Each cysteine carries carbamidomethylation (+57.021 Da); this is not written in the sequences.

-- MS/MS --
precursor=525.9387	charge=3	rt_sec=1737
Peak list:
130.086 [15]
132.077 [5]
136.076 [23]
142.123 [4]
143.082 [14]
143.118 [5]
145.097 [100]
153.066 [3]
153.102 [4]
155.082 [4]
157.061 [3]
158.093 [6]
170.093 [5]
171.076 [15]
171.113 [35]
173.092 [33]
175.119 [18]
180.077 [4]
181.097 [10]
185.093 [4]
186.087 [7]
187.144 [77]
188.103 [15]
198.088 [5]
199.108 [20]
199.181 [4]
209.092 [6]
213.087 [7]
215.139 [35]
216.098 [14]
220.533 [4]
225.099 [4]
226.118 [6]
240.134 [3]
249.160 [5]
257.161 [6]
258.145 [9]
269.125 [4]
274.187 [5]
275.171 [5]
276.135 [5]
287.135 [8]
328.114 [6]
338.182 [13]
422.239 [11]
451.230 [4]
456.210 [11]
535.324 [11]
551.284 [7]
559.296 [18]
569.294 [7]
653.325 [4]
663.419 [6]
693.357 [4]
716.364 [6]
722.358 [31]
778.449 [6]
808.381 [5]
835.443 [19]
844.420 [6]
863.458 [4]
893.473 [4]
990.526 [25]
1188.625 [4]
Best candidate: TANTPTPDDKLFQK (99%)
Modifications: none | Error: +0.1 ppm | Cleavages seen: 10 of 13 | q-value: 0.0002 | Source protein: Carboxypeptidase N catalytic chain (CPN1, F6WZA8) | Residues: 240-253 | Taxon: Equus caballus
Ion assignments: y2 275.171; y3 422.239; y4 535.324; y5 663.419; y6 778.449; y7 893.473; y8 990.526; y10 1188.625; b2 173.092; b3 287.135; y1-NH3 130.086; y2-H2O 257.161; y2-NH3 258.145; y12-H2O^2+ 693.357; b2-H2O 155.082; b3-H2O 269.125; a2 145.097; PDD internal 328.114; PDDK internal 456.210; PDDKL internal 569.294; PDDKLF internal 716.364

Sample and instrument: Sample organism: Equus caballus. The study profiles the equine synovial fluid proteome to find protein markers that separate septic from non-septic joint disease, and osteoarthritis from osteochondrosis. Synovial fluid from clinically diagnosed horses and from healthy abattoir joints was compared by label-free quantitative proteomics. The runs here cover the healthy, osteoarthritis and osteochondrosis groups. Recorded for this sample: material: synovial fluid; health: healthy; collection: post mortem, abattoir; extract: ProteoMiner low-abundance protein enrichment, on-bead tryptic digest. The proteins had been digested by trypsin. Analysis was carried out on Q Exactive.